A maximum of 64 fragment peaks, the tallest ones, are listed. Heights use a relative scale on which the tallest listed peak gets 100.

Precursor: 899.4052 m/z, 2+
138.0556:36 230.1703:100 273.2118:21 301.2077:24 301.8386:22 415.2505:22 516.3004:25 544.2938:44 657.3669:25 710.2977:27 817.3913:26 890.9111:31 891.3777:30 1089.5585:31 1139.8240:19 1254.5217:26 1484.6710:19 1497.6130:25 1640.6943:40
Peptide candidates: {"(+229.16)-ANELC(+57.02)AAESNC(+57.02)SSR": 0.90}
Elemental formula: C66[13C]4H117N22[15N]O28S2 | Matched intensity: 53% | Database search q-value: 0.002
Fragment assignments:
710.30 y6
1254.52 y11
1497.61 y13
301.21 b1
415.25 b2
544.29 b3
273.21 a1
516.30 a3
230.17 whole tag

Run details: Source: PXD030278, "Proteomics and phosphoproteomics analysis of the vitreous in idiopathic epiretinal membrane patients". Organism(s): Homo sapiens. Sample details: material: vitreous humor. enzyme=trypsin. The peptide ions were fragmented by HCD; the mass spectrometer was Orbitrap Exploris 480.